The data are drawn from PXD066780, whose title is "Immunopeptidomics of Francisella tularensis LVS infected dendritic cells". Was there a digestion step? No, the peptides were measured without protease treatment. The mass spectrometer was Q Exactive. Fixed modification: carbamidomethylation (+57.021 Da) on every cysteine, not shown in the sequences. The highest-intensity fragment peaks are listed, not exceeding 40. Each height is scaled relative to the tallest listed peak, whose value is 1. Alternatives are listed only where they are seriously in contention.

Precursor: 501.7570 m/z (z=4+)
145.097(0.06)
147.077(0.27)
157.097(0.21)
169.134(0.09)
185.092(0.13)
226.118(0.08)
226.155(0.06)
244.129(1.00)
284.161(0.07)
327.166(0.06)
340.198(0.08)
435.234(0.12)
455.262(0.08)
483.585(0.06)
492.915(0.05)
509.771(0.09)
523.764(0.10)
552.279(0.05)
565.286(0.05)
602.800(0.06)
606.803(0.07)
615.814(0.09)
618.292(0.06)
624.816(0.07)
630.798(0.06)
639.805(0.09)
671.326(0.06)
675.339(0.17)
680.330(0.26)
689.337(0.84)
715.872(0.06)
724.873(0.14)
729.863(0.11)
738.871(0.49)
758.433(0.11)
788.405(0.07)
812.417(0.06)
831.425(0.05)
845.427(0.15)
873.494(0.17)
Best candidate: VGAGHFRSPHTTEVVGGAPQ
Certainty: 0.99
PTMs: none
Theoretical neutral mass: 2002.9973 Da
Error: +0.8 ppm
Protein: Integrin alpha-4 (Itga4, Q00651)
Species: Mus musculus
Precursor neutral mass: 2002.999 Da
Identified fragments:
145.097(0.06) [unknown]
147.077(0.27) [y1]
157.097(0.21) [b2]
169.134(0.09) [unknown]
185.092(0.13) [internal SP]
226.118(0.08) [y2-H2O]
226.155(0.06) [unknown]
244.129(1.00) [y2]
284.161(0.07) [unknown]
327.166(0.06) [unknown]
340.198(0.08) [unknown]
435.234(0.12) [unknown]
455.262(0.08) [unknown]
483.585(0.06) [unknown]
492.915(0.05) [b14^3]
509.771(0.09) [unknown]
523.764(0.10) [b10^2]
552.279(0.05) [unknown]
565.286(0.05) [b11-H2O^2]
602.800(0.06) [unknown]
606.803(0.07) [unknown]
615.814(0.09) [b12-H2O^2]
618.292(0.06) [unknown]
624.816(0.07) [b12^2]
630.798(0.06) [unknown]
639.805(0.09) [unknown]
671.326(0.06) [unknown]
675.339(0.17) [unknown]
680.330(0.26) [b13-H2O^2]
689.337(0.84) [b13^2]
715.872(0.06) [unknown]
724.873(0.14) [unknown]
729.863(0.11) [b14-H2O^2]
738.871(0.49) [b14^2]
758.433(0.11) [unknown]
788.405(0.07) [b15^2]
812.417(0.06) [b8]
831.425(0.05) [unknown]
845.427(0.15) [b17^2]
873.494(0.17) [unknown]